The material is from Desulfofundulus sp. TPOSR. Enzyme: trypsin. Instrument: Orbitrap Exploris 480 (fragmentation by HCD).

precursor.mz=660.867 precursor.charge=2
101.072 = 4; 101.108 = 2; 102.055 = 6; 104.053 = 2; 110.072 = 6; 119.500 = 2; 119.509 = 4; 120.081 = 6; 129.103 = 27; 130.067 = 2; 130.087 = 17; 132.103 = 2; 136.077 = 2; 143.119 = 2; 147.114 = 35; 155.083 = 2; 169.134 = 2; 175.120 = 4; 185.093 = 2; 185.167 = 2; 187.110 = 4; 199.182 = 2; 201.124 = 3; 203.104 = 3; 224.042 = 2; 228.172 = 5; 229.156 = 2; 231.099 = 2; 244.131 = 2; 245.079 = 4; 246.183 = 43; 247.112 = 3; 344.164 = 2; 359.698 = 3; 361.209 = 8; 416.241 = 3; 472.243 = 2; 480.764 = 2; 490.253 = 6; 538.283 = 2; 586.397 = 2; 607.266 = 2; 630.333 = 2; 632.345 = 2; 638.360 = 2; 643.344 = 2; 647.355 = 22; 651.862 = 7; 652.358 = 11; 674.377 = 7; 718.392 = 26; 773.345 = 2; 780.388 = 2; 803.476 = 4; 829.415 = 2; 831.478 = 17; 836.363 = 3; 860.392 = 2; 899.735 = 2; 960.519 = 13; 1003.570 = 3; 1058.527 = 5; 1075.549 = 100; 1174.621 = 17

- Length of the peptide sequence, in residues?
  A total of 11 residues.

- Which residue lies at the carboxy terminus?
  Lysine, i.e. K.

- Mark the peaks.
  147.11 y1 +K, 246.18 y2 +V, 361.21 y3 +D, 490.25 y4 +E, 674.38 y6 +AI, 647.36 b5, 718.39 b6 +A, 359.70 b6^2, 831.48 b7 +I, 416.24 b7^2, 960.52 b8 +E, 480.76 b8^2, 1075.55 b9 +D, 538.28 b9^2, 1174.62 b10 +V, 129.10 y1-H2O, 130.09 y1-NH3, 228.17 y2-H2O, 229.16 y2-NH3, 472.24 y4-H2O, 630.33 b5-NH3, 1058.53 b9-NH3, 651.86 prec-H2O^2, 652.36 prec-NH3^2, 245.08 internal ED, 101.11 immonium K, 102.06 immonium E, 136.08 immonium Y

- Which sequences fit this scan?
  RVIYDAIEDVK, 0.99

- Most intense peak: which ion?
  For m/z 1075.549, the assignment is b9: the first 9 residues (RVIYDAIED), charge 1+.